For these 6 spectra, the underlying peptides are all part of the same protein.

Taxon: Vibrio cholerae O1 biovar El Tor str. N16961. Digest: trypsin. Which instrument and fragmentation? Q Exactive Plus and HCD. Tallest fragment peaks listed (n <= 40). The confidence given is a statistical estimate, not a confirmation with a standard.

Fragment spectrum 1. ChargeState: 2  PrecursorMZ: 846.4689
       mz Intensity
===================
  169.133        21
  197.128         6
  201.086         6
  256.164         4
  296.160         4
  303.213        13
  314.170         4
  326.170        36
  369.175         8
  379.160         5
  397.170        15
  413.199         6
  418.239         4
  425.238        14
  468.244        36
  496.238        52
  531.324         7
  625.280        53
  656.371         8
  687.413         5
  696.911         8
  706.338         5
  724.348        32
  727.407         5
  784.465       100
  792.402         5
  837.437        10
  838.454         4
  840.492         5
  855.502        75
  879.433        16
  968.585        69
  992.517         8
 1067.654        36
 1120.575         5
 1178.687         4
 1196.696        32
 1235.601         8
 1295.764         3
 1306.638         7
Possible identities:
#1 [-17.0265]-QTSPVEVIAPGVIDRK [99%]
Peak annotations: y7 = 784.465 | y8 = 855.502 | y9 = 968.585 | b6 = 625.280 | b5 = 496.238 | y10 = 1067.654 | int. PVE = 326.170 | a5 = 468.244 | y11 = 1196.696 | b7 = 724.348 | int. PV-CO = 169.133 | b4 = 397.170 | int. PVEV = 425.238 | y2 = 303.213 | b8 = 837.437 | y13(2+) = 696.911 | a4 = 369.175 | y4 = 531.324 | int. SPVE = 413.199 | int. PV = 197.128 | y6 = 687.413 | b4-H2O = 379.160 | b7-H2O = 706.338 | y3 = 418.239 | y11-H2O = 1178.687 | y12 = 1295.764

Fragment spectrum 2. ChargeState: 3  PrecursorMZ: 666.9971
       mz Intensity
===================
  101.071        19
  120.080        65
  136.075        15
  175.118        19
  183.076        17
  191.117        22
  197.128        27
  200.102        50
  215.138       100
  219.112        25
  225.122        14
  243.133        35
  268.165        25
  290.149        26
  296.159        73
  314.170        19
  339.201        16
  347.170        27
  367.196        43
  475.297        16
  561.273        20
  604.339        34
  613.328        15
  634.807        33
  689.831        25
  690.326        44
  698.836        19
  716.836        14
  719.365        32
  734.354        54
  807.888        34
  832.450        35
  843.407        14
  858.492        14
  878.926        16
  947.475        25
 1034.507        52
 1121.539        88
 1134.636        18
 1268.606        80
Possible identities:
#1 ELAAFAQFSSDLDEATKR [99%]
Peak annotations: a2 = 215.138 | y10 = 1121.539 | y11 = 1268.606 | b3-H2O = 296.159 | immonium F = 120.080 | y13(2+) = 734.354 | y9 = 1034.507 | int. AQ = 200.102 | y12-NH3(2+) = 690.326 | b4-H2O = 367.196 | y7 = 832.450 | b2 = 243.133 | y5 = 604.339 | y14(2+) = 807.888 | y11(2+) = 634.807 | y6 = 719.365 | int. FAQ = 347.170 | int. AAF = 290.149 | y12-H2O(2+) = 689.831 | int. AF = 219.112 | y8 = 947.475 | int. AF-CO = 191.117 | y10(2+) = 561.273 | y1 = 175.118 | b3 = 314.170 | immonium Q = 101.071 | y12(2+) = 698.836 | y16(2+) = 878.926 | y4 = 475.297 | b2-H2O = 225.122 | y15(2+) = 843.407

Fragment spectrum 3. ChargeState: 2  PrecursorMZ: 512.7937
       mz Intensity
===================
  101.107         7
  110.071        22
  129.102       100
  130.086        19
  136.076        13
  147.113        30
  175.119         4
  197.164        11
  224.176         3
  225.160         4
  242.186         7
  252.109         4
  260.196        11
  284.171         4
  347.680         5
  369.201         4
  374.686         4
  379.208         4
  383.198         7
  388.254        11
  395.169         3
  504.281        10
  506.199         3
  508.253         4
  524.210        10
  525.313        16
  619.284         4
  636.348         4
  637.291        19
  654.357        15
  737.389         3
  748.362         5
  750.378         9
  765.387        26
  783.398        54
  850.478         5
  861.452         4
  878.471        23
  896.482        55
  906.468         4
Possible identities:
#1 KLEEHGALK [99%]
Peak annotations: y1-H2O = 129.102 | y8 = 896.482 | y7 = 783.398 | y1 = 147.113 | b7 = 765.387 | b8 = 878.471 | immonium H = 110.071 | y1-NH3 = 130.086 | y5 = 525.313 | y6 = 654.357 | y4 = 388.254 | y2 = 260.196 | precursor-NH3(2+) = 504.281 | b7(2+) = 383.198 | b2 = 242.186 | a1 = 101.107 | b7-NH3 = 748.362 | a8 = 850.478 | b6(2+) = 347.680 | b8-NH3 = 861.452 | b7-NH3(2+) = 374.686 | int. HGAL = 379.208 | b2-NH3 = 225.160 | y6-H2O = 636.348 | int. EHGA = 395.169 | b2-H2O = 224.176 | a7 = 737.389

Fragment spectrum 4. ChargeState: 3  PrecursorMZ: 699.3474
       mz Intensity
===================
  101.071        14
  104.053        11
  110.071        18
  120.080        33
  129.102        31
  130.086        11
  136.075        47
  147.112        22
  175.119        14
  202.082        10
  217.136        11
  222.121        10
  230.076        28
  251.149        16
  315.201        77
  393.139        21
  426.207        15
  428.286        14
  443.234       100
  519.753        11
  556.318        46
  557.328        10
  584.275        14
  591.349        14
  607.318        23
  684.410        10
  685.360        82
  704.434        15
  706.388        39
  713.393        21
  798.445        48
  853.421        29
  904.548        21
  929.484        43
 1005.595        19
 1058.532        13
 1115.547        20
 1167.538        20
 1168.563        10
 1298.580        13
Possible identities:
#1 IHGLADVM[+15.9949]QGEMIELPGNR [99%]
Peak annotations: y4 = 443.234 | y6 = 685.360 | y7 = 798.445 | y5 = 556.318 | y8 = 929.484 | b7 = 706.388 | b8 = 853.421 | b6 = 607.318 | y10 = 1115.547 | b11 = 1167.538 | immonium H = 110.071 | b2 = 251.149 | y4-NH3 = 426.207 | immonium Q = 101.071 | y1 = 175.119 | b11(2+) = 584.275 | b12 = 1298.580 | y9 = 1058.532 | immonium M = 104.053 | b10(2+) = 519.753 | y4(2+) = 222.121

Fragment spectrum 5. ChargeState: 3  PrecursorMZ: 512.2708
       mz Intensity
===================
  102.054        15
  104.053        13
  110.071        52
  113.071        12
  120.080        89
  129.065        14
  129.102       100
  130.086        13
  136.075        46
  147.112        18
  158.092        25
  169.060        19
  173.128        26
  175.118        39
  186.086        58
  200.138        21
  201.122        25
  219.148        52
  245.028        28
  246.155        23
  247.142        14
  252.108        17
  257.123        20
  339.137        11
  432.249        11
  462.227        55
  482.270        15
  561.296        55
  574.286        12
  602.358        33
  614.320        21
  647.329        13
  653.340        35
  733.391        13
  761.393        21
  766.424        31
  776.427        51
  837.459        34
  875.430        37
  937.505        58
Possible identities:
#1 QRIESFNVVSEAR [98%]
Peak annotations: immonium F = 120.080 | y4 = 462.227 | y5 = 561.296 | y1 = 175.118 | b7 = 875.430 | y1-NH3 = 158.092 | y2 = 246.155 | b6 = 761.393 | b5 = 614.320 | immonium E = 102.054 | a6 = 733.391

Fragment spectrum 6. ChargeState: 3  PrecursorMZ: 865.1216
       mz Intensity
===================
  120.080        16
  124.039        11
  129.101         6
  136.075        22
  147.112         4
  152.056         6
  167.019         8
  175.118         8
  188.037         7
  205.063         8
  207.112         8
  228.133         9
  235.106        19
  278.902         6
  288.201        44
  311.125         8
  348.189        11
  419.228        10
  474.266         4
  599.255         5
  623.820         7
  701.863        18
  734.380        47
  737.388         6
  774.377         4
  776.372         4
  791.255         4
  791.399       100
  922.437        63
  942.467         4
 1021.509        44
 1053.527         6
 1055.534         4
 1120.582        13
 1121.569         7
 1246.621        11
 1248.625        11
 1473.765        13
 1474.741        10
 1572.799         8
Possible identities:
#1 YALALNLERDSVGAVVMGPYADLR [99%]
Peak annotations: y7 = 791.399 | y8 = 922.437 | y6 = 734.380 | y9 = 1021.509 | y2 = 288.201 | immonium Y = 136.075 | b2 = 235.106 | b13(2+) = 701.863 | y10 = 1120.582 | b14 = 1473.765 | b11 = 1246.621 | y12 = 1248.625 | b3 = 348.189 | b4 = 419.228 | int. LN = 228.133 | a2 = 207.112 | y1 = 175.118 | b11(2+) = 623.820 | b14(2+) = 737.388 | y7-NH3 = 774.377 | y4 = 474.266

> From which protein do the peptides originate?
ATP synthase subunit alpha (atpA, Q9KNH3).

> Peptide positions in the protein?
QRIESFNVVSEAR (14-26), IHGLADVMQGEMIELPGNR (41-59), YALALNLERDSVGAVVMGPYADLR (60-83), QTSPVEVIAPGVIDRK (125-140), KLEEHGALK (211-219), ELAAFAQFSSDLDEATKR (402-419).

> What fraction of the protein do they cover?
Coverage by residue: 99 of 513 (19%).